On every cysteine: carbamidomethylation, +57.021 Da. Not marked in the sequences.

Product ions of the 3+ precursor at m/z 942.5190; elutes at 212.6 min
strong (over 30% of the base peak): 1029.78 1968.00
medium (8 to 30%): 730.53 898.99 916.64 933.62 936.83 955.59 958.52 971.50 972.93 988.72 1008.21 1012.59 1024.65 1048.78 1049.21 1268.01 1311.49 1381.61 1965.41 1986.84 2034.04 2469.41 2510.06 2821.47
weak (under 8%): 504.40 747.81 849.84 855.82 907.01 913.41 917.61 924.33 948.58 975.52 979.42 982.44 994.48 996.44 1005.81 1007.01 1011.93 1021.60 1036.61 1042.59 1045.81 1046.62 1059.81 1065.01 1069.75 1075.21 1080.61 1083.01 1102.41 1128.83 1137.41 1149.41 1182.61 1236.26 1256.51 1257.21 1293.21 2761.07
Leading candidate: LKDVLRPLGENEFWVIGESLNVIGK - 90%
Molecular formula: C130H209N33O37 | Theoretical neutral mass: 2824.5487 Da | Intensity explained: 36% | Cleavages seen: 6 of 24 | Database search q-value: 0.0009 | Protein match: Pterin-binding domain-containing protein (dnl_32590, A0A975B947) | Location: 4-28 | Species: Desulfonema limicola | Observed mass: 2824.535 Da | Order not shown by the fragments: L1-D3, V4-W14, G17-E18, S19-I23, G24-K25
Peak labels: 730.53 y7; 849.84 b14²⁺; 898.99 b15²⁺; 916.64 y9; 936.83 precursor-H2O³⁺; 955.59 b16²⁺; 1012.59 y10-NH3; 1029.78 y10; 1048.78 b18²⁺; 1128.83 y11; 1311.49 b23²⁺; 2469.41 y22

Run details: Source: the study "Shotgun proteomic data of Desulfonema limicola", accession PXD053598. Organism of origin: Desulfonema limicola str. Jadebusen. Sample details: strain: Jadebusen; material: cells; extract: whole-cell urea/thiourea lysate, tryptic in-solution digest (shotgun). Enzyme used for proteolysis: trypsin. Acquisition instrument: Bruker Daltonics amaZon series. Fragment m/z values are accurate only to about 0.5.